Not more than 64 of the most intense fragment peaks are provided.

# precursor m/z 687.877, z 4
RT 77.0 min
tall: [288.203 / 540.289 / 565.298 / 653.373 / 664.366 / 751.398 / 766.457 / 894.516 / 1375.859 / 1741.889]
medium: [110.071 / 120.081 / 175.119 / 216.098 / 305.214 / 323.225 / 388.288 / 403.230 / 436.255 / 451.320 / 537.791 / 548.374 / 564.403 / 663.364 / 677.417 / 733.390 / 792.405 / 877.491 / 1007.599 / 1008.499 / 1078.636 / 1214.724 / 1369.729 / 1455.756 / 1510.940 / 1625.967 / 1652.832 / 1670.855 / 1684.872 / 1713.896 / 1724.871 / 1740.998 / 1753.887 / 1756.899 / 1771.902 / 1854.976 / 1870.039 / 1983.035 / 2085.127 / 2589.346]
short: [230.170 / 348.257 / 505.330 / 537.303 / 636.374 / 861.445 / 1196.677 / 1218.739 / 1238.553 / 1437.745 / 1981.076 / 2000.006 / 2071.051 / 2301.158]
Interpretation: [TMTpro]-MEVSQEDDK[TMTpro]ALQLLHDIR [99%]
Modifications: a TMTpro tag on the N-terminus and a TMTpro tag on K9; Organism: Rattus norvegicus; Order taken from the database: none
Fragment ions:
664.37 → b(3)
565.30 → b(2)
288.20 → y(2)
894.52 → y(7)
1741.89 → b(10)
766.46 → y(6)
653.37 → y(5)
751.40 → b(4)
540.29 → y(4)
733.39 → b(4)-H2O
1670.86 → b(9)
1007.60 → y(8)
305.21 → cleaved tag
436.26 → b(1)
1854.98 → b(11)
110.07 → Imm-H
1741.00 → y(12)
1983.04 → b(12)
175.12 → y(1)
1870.04 → y(13)
1724.87 → b(10)-NH3
1078.64 → y(9)
663.36 → int DDK[TMTpro]
877.49 → y(7)-NH3
1625.97 → y(11)
1510.94 → y(10)
2085.13 → y(15)
1008.50 → b(6)
1713.90 → a(10)
792.41 → int EDDK[TMTpro]
403.23 → y(3)
216.10 → int SQ
1652.83 → b(9)-H2O
861.45 → b(5)-H2O
636.37 → a(3)
1238.55 → b(8)
1981.08 → y(14)-NH3
537.30 → a(2)

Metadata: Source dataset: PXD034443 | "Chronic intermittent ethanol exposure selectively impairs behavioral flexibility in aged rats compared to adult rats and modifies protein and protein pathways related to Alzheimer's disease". The sample derives from Rattus norvegicus. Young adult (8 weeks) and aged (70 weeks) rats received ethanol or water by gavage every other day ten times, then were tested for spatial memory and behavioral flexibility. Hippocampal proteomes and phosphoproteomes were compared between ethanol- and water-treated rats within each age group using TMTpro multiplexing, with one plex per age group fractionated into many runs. Recorded for this sample: material: hippocampus; time: aged (70 weeks old at start); tmt mix: ethanol gavage and water gavage rats; fraction: 21. Peptides were produced with trypsin as the protease. Spectrometer: Q Exactive HF.